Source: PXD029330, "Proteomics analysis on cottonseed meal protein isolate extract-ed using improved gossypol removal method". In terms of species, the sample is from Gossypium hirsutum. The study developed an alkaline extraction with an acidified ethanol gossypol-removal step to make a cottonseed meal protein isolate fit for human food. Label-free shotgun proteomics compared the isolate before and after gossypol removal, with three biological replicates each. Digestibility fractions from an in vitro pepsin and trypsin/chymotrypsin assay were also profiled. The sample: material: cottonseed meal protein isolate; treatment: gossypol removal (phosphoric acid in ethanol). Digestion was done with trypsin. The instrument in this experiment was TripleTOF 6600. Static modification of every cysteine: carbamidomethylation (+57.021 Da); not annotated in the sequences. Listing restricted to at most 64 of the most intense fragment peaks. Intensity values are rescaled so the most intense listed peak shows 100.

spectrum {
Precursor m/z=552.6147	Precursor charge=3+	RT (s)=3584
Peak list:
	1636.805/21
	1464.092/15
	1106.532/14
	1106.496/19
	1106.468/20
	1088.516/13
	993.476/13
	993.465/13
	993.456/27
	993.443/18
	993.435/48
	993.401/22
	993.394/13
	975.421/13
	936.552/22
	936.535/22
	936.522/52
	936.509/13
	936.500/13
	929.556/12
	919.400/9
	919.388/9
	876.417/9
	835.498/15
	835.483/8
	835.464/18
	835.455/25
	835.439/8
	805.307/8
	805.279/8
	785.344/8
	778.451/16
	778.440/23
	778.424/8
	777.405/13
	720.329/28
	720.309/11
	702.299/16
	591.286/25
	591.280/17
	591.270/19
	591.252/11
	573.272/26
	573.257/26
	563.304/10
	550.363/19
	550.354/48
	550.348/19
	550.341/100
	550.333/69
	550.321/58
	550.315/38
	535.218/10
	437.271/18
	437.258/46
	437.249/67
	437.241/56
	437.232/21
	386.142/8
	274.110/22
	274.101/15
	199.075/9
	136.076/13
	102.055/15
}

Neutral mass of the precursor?
With 1.00728 as the proton mass, (m/z − 1.00728) × 3 = 1654.822 Da.

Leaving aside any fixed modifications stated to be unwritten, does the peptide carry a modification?
Modifications to report: none.

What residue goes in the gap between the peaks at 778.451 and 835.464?
Gap 57.013: glycine (G), residue mass 57.021.

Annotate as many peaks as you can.
a1 at 102.055, immonium Y at 136.076, b2-H2O at 199.075, internal TGD at 274.101, y3 at 437.249, y4 at 550.333, b5-H2O at 573.272, b5 at 591.280, b6-H2O at 702.299, b6 at 720.329, y6 at 778.451, y7 at 835.464, y8 at 936.509, b9 at 993.401, b10 at 1106.496

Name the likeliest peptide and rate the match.
  ESFNIETGDIIYVR, 0.99

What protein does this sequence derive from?
Vicilin Pis v 3.0101 (LOC107931543, A0ABM2Z6I7), residues 225 to 238.